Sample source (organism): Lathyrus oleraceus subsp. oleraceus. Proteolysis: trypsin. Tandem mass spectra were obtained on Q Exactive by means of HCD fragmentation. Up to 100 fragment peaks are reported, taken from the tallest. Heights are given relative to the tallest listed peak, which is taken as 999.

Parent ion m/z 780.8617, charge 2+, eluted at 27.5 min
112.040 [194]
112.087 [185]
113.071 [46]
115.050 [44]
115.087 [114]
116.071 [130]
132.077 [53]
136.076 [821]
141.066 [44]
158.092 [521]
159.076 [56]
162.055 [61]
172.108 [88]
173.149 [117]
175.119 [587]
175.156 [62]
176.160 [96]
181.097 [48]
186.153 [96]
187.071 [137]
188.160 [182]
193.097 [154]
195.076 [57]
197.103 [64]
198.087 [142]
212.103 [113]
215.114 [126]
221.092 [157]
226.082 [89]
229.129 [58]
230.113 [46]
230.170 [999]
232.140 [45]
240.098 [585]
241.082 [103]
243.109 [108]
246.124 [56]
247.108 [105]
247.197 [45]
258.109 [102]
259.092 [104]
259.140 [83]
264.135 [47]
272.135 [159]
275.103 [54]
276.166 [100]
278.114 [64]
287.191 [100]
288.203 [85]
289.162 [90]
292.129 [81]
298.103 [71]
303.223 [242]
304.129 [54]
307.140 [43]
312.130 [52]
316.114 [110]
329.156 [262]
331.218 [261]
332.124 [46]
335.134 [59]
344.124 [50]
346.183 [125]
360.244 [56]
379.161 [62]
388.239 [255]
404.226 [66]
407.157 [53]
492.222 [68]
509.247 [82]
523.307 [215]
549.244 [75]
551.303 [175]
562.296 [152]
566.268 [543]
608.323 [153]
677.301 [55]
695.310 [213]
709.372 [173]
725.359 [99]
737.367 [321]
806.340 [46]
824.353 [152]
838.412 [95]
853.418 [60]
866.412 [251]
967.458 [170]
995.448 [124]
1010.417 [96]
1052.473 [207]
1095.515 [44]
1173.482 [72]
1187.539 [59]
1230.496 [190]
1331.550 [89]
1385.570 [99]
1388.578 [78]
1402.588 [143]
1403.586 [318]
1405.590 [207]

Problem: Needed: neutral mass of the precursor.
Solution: 1559.709 Da. Working: subtract the proton mass 1.00728 from the m/z, then multiply by 2.

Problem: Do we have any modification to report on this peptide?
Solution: Reportable modification: yes; a TMT 6/10/11-plex tag on the N-terminus.

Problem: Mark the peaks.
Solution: y1 at 175.119 | y2 at 232.140 | y3 at 289.162 | y4 at 346.183 | y5 at 509.247 | y6 at 566.268 | y7 at 695.310 | y8 at 824.353 | y10 at 1010.417 | y11 at 1173.482 | y12 at 1230.496 | b1 at 331.218 | b2 at 388.239 | b3 at 551.303 | b4 at 608.323 | b5 at 737.367 | b6 at 866.412 | b7 at 995.448 | b8 at 1052.473 | y1-NH3 at 158.092 | y2-NH3 at 215.114 | y3-NH3 at 272.135 | y4-NH3 at 329.156 | y5-NH3 at 492.222 | y6-NH3 at 549.244 | y7-H2O at 677.301 | y8-H2O at 806.340 | a1 at 303.223 | a2 at 360.244 | a3 at 523.307 | a5 at 709.372 | a6 at 838.412 | a7 at 967.458 | internal-GG at 115.050 | internal-GE-CO at 159.076 | internal-GE at 187.071 | internal-GY-CO at 193.097 | internal-GY at 221.092 | internal-EE-H2O at 241.082 | internal-EE at 259.092 | internal-GYG at 278.114 | internal-GEE-H2O at 298.103 | internal-GEE at 316.114 | internal-GYGG at 335.134 | internal-GYGE at 407.157 | immonium R-NH3 at 112.087 | immonium Y at 136.076 | cleaved tag at 230.170

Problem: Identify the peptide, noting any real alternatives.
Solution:
* [+229.1629]-TGYGEEEGYGGGR [near certain]

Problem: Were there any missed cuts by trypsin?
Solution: The peptide contains none.

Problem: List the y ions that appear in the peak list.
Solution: y1, y2, y3, y4, y5, y6, y7, y8, y10, y11 and y12.

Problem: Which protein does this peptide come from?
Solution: Uncharacterized protein (KIW84_011824, A0A9D5BFW8, Pisum sativum), residues 237 to 249.